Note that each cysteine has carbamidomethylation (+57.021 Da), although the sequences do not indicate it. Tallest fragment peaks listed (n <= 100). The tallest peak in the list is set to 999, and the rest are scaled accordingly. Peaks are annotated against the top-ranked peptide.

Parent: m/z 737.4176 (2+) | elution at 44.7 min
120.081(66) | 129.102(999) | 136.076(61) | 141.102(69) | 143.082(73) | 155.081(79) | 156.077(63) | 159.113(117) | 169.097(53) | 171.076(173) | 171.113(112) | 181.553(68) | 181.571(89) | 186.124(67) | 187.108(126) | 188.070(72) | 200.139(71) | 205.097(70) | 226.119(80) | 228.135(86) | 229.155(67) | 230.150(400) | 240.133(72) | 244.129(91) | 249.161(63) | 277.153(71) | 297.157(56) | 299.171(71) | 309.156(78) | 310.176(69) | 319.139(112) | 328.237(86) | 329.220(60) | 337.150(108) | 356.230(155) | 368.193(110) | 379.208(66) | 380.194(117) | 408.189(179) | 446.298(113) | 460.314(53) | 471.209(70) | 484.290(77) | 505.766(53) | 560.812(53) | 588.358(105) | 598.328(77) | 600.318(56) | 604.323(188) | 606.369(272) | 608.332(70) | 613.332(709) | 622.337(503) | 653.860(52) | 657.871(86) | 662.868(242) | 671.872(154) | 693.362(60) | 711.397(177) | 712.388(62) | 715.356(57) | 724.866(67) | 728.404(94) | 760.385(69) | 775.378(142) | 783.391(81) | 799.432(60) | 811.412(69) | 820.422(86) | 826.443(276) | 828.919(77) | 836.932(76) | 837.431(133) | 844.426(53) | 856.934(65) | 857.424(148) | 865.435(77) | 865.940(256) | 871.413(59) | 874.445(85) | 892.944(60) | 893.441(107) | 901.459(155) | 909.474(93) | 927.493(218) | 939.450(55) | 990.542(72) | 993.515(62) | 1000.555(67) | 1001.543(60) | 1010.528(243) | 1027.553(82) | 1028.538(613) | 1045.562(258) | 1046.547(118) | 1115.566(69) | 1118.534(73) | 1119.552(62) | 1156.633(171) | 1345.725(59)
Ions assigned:
446.298 y4+
990.542 y10+
1345.725 y14+
186.124 b2+ +KG
356.230 b4+ +AV
484.290 b5+ +Q
598.328 b7+ +GG
826.443 b9+ +LD
927.493 b10+ +T
1028.538 b11+ +T
1156.633 b12+ +K
622.337 b13++ +S
671.872 b14++ +V
169.097 b2-NH3+
240.133 b3-NH3+
909.474 b10-H2O+
1010.528 b11-H2O+
505.766 b11-H2O++
613.332 b13-H2O++
662.868 b14-H2O++
328.237 a4+
228.135 int. GAV
299.171 int. AVQ
Top candidate: KGAVQGGLDTTKSVL (99%)
Elemental formula: C63H112N18O22; Monoisotopic mass: 1472.8199 Da; Precursor error: +0.5 ppm; Bond coverage: 11 of 14; Protein: Perilipin-4 (PLIN4, Q96Q06); Precursor neutral mass: 1472.821 Da; Peptide ends: one end was not made by the enzyme

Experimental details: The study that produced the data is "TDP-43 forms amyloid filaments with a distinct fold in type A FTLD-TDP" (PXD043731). Material from Homo sapiens was analysed. Proteins were proteolysed with chymotrypsin. Fragment spectra were generated by HCD and measured on Orbitrap Eclipse.